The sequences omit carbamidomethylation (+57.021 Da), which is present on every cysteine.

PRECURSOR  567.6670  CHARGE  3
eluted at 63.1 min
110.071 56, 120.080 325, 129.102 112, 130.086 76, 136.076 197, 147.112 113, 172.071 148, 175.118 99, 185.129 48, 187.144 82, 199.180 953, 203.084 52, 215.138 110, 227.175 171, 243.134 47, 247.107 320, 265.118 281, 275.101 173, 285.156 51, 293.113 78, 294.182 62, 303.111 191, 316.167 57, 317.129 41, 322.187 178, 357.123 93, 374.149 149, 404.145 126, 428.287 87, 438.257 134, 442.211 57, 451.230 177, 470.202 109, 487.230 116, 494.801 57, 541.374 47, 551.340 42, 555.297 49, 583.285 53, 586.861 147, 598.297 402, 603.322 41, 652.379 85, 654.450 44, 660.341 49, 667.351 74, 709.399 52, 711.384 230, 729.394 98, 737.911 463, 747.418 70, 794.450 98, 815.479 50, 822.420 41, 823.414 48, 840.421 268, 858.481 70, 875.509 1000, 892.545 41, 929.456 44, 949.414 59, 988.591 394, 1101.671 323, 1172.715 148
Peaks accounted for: 120.080 F immonium, 129.102 y1-18, 130.086 y1-17, 147.112 y1, 172.071 internal GN, 185.129 internal AL, 199.180 a2, 203.084 internal MA, 227.175 b2, 285.156 internal IGN, 294.182 y2, 303.111 internal GNM, 316.167 internal MAL, 317.129 internal NMA, 374.149 internal GNMA, 438.257 y7(2+), 494.801 y8(2+), 551.340 y9(2+), 583.285 b6-17, 586.861 y10(2+), 652.379 y11(2+), 709.399 y12(2+), 729.394 y13-17(2+), 737.911 y13(2+), 794.450 y14(2+), 858.481 y7-17, 875.509 y7, 988.591 y8, 1101.671 y9, 1172.715 y10
Match: LIGNMALLPLRSQFK (fair, 70%); else LIGNMALLPIRSQFK (speculative, 30%)
Measured neutral mass: 1699.979 Da
Further peaks fit a co-eluting peptide: EYELFEFR (2+), giving 175.118 y1, 293.113 b2, 322.187 y2, 451.230 y3, 598.297 y4, 711.384 y5, 840.421 y6

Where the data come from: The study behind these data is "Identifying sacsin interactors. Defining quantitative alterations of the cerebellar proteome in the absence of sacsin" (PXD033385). Species listed for the study: Homo sapiens and Mus musculus. Sample details: strain: C57BL/6; material: cerebellum; genotype: wild type; extract: whole tissue lysate (8 M urea); method: Orbitrap Exploris 480. Enzyme used for proteolysis: trypsin. For these spectra the fragmentation method was HCD.